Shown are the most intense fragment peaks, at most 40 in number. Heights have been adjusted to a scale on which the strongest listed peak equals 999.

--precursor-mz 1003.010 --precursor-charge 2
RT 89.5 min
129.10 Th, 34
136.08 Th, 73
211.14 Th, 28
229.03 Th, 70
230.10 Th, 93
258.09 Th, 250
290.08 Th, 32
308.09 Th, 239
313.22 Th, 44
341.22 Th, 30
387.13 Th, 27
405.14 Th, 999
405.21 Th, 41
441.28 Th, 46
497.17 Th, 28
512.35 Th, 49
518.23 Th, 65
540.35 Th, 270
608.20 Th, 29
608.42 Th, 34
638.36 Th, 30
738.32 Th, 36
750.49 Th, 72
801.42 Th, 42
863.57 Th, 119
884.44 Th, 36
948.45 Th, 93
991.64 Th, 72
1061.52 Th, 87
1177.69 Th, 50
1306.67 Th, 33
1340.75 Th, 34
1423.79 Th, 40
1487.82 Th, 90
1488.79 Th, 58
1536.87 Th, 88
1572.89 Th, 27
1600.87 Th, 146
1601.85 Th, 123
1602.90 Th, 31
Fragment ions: 308.09 is y2, 405.14 is y3, 518.23 is y4, 313.22 is b3, 441.28 is b5, 540.35 is b6, 750.49 is b8, 863.57 is b9, 991.64 is b10, 1177.69 is b12, 1340.75 is b13, 1600.87 is b15, 290.08 is y2-H2O, 387.13 is y3-H2O, 1423.79 is b14-CH4SO, 1536.87 is b15-CH4SO, 512.35 is a6, 211.14 is internal-PL, 230.10 is internal-PC(cam)-CO, 258.09 is internal-PC(cam), 341.22 is internal-IGAV, 497.17 is internal-GEYM(ox), 136.08 is Imm-Y
Sequence: KAIGAVPLIQGEYM(ox)IPC(cam)E
Conf.: 99%
Bonds covered: 11 of 17
Protein: Cathepsin D (CTSD, P07339)
Position in protein: 313-330
Species: Homo sapiens
Observed mass: 2004.005 Da
Order taken from the database: K1-I3, G4-A5, P7-L8, G11-E12, C17-E18

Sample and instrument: Source species: Homo sapiens. Recorded for this sample: material: frontal cortex; clinical group: Alzheimer's disease. Proteolysis was carried out with Lys-N. These are HCD spectra acquired on Orbitrap Eclipse.